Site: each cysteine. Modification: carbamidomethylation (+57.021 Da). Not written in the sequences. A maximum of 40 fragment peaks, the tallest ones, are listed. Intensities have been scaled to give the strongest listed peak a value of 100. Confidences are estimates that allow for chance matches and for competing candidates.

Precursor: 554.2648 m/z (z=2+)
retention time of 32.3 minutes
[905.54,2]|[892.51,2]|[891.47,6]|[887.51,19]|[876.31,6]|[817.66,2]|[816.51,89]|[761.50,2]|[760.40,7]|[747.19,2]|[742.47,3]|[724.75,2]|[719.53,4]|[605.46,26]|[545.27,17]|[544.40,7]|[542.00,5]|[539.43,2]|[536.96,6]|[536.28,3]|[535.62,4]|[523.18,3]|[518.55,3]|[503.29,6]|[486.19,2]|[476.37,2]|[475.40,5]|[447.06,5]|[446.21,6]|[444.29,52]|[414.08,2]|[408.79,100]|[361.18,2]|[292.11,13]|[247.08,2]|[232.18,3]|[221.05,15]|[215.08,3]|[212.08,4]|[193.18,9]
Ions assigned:
y2 +GR: 232.18
y5 +PFE: 605.46
y7 +PN: 816.51
y7^2: 408.79
y8 +A: 887.51
y8^2: 444.29
b2 +GY: 221.05
b3 +A: 292.11
b5 +PN: 503.29
b8 +PFE: 876.31
y2-17: 215.08
b5-17: 486.19
a2: 193.18
prec-18^2: 545.27
y7 isotope: 817.66
Sequence: GYAPNPFEGR
Probability: 0.99
Modified residues: none; Elemental formula: C50H70N14O15; Calculated mass: 1106.5145 Da; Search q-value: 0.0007; Measured neutral mass: 1106.515 Da; Order not fixed by the main ion series: G1-Y2, P4-N5, P6-E8, G9-R10

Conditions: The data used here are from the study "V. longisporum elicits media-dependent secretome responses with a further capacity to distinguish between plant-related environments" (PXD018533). Origin (species): Verticillium longisporum. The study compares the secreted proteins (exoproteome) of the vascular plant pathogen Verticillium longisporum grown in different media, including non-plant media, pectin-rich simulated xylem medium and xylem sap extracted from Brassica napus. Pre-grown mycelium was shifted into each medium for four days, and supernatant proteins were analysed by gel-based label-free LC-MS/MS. Conditions of this sample: strain: Vl43; material: culture supernatant (exoproteome); medium: simulated xylem medium; time: 4 days in test medium after 4 days pre-culture. Cleaved with trypsin. MS/MS on LTQ Orbitrap Velos, fragmentation by CID. Fragments were measured at unit resolution, so match them within 0.5 m/z.